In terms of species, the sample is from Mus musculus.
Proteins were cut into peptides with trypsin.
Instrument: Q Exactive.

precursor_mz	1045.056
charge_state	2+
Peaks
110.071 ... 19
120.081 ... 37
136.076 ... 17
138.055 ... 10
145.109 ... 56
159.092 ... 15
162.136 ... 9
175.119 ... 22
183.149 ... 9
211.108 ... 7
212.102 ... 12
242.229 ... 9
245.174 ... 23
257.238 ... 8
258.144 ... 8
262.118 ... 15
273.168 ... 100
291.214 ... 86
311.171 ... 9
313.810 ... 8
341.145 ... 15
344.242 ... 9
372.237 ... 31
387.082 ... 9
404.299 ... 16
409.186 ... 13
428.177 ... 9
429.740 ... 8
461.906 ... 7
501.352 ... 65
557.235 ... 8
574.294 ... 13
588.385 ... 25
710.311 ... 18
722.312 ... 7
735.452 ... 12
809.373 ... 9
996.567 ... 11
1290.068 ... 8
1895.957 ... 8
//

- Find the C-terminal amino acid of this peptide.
  K, that is, lysine.

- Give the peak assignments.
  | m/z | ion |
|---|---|
| 291.214 | y1 +K[+144.1021] |
| 404.299 | y2 +L |
| 501.352 | y3 +P |
| 588.385 | y4 +S |
| 735.452 | y5 +F |
| 996.567 | y7 +NF |
| 273.168 | b1 +[+144.1021]-Q |
| 372.237 | b2 +V |
| 245.174 | a1 |
| 344.242 | a2 |
| 212.102 | PN internal |
| 262.118 | FN internal |
| 311.171 | VPN internal |
| 341.145 | PNE internal |
| 409.186 | FFN internal |
| 428.177 | PNES internal |
| 722.312 | PNESFF internal |
| 120.081 | immonium F |
| 145.109 | whole tag |

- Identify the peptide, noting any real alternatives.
  [+144.1021]-QVPNESFFNFFSPLK[+144.1021]
Confidence in the match: 99%
Runners-up: none

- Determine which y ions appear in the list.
  y1, y2, y3, y4, y5 and y7.

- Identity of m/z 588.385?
  The annotation at m/z 588.385 is y4, which stands for the last 4 residues (SPLK), charge 1+.

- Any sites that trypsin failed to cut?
  It has none.

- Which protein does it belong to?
  Nucleosome assembly protein 1-like 4 (Nap1l4, Q78ZA7), residues 283 to 297.